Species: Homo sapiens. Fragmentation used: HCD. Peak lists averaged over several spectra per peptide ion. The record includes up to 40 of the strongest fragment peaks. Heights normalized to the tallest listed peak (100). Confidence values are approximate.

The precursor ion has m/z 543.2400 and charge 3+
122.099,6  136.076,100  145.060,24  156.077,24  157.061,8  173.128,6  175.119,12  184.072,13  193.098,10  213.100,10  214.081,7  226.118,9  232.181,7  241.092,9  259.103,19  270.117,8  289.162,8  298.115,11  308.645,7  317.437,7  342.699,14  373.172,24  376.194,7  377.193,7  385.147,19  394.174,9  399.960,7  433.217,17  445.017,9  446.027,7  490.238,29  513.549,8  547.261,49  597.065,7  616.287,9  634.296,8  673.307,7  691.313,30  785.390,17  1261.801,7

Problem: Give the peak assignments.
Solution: imm. Y at 136.076, b2+ at 145.060, y1+ at 175.119, b3-H2O+ at 184.072, b4-H2O+ at 241.092, b4+ at 259.103, y3+ at 289.162, b5-H2O+ at 298.115, y8-H2O++ at 308.645, y4+ at 376.194, b6-H2O+ at 385.147, y5+ at 433.217, y6+ at 490.238, y7+ at 547.261, y8-H2O+ at 616.287, y8+ at 634.296, y9-H2O+ at 673.307, y9+ at 691.313

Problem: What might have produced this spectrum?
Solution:
1. SGGGGSISGGGYGSGGGSGGR, probability 0.99

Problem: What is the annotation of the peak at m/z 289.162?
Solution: At m/z 289.162 the ion is y3+, which denotes the last 3 residues (GGR), charge 1+.